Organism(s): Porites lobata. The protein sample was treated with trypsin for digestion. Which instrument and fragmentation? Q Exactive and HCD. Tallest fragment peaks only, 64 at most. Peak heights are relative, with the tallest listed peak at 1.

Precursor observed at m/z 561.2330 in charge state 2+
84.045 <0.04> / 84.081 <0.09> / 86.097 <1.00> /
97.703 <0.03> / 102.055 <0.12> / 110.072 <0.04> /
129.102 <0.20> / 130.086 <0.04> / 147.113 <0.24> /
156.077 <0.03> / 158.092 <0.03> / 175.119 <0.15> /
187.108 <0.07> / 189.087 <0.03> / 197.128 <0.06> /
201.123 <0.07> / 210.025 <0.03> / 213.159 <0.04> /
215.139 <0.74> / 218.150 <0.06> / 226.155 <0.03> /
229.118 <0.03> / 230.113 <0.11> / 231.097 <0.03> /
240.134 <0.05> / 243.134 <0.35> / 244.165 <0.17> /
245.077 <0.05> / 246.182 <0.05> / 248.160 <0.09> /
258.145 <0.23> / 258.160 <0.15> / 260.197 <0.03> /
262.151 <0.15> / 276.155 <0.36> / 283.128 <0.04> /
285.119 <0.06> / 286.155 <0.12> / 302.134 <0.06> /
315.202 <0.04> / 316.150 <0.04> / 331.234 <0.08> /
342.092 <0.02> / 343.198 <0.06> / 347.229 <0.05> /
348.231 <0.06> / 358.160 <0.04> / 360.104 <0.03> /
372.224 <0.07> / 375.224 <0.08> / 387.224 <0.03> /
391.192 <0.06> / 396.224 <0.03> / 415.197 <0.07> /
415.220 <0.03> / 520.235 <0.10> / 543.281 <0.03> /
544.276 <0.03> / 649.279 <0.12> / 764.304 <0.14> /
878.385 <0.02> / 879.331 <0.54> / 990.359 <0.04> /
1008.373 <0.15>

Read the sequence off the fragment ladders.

The neutral mass is 1120.451 Da for the 2+ precursor at m/z 561.2330.

Reading the y ions from the C-terminus, with water plus a proton (19.018) as the start:
y1 175.119: +156.101 = R
y2 262.151: +87.032 = S
y3 391.192: +129.041 = E
y4 520.235: +129.043 = E
y5 649.279: +129.044 = E
y6 764.304: +115.025 = D
y7 879.331: +115.027 = D
y8 1008.373: +129.042 = E
Delta (MH+ - last y): 113.09 = L/I

Reading the b ions from the N-terminus, with a proton (1.007) as the start:
b2 243.134: +242.127 = perhaps E + L/I, or K + N (order unknown)
b3 358.160: +115.026 = D

The spectrum matches LEDDEEESR, whose calculated mass is 1120.452 Da. The mass differences alone cannot distinguish L from I.

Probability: 99%
Fragment assignments:
86.10: Imm-L/I
215.14: a2
879.33: y7
243.13: b2
1008.37: y8
262.15: y2
175.12: y1
764.30: y6
102.06: Imm-E
649.28: y5
520.24: y4
391.19: y3
245.08: internal ED
358.16: b3
84.05: Imm-E-H2O
990.36: y8-H2O
360.10: internal EDD
158.09: y1-NH3
342.09: internal EDD-H2O